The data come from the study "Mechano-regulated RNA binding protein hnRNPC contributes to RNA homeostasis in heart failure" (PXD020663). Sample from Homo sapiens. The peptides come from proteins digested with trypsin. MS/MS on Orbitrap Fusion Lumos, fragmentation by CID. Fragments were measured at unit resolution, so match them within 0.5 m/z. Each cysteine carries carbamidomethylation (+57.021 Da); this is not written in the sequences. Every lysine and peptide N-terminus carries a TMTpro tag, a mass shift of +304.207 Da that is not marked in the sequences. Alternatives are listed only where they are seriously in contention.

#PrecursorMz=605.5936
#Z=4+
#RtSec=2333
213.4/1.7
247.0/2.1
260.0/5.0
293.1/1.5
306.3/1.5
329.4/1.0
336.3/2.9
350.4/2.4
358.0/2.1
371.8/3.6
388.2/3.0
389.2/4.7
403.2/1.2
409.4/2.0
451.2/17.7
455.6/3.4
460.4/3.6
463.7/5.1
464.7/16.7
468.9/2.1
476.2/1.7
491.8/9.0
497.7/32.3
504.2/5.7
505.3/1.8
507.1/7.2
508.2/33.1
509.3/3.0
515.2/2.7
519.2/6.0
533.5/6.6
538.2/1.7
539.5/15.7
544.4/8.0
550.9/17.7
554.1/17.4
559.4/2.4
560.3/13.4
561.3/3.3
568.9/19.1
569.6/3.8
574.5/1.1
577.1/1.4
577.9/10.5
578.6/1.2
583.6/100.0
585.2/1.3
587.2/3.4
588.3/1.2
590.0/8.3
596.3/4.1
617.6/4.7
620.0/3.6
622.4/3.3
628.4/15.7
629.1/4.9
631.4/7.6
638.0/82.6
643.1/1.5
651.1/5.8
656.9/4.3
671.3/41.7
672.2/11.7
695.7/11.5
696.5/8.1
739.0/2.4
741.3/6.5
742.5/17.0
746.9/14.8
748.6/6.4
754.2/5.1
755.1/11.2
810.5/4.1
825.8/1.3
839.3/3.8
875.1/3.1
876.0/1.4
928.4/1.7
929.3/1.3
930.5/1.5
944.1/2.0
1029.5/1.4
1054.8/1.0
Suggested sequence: QKASTHETWAYGK
Reliability: very strong
Other candidates: none
Mods: only the fixed ones | Share of listed intensity explained: 55% | Cleavages seen: 7 of 12 | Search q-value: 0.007 | Precursor neutral mass: 2418.345 Da | Order taken from the database: Q1-H6
Ions assigned:
  451.2 y1
  464.7 y5^2
  497.7 b8^3
  508.2 y2
  509.3 y2 M+1
  515.2 y6^2
  560.3 b9^3
  583.6 b10^3
  631.4 b6^2
  638.0 b11^3
  671.3 y3
  672.2 y3 M+1
  695.7 b7^2
  742.5 y4 or y10^2
  875.1 b10^2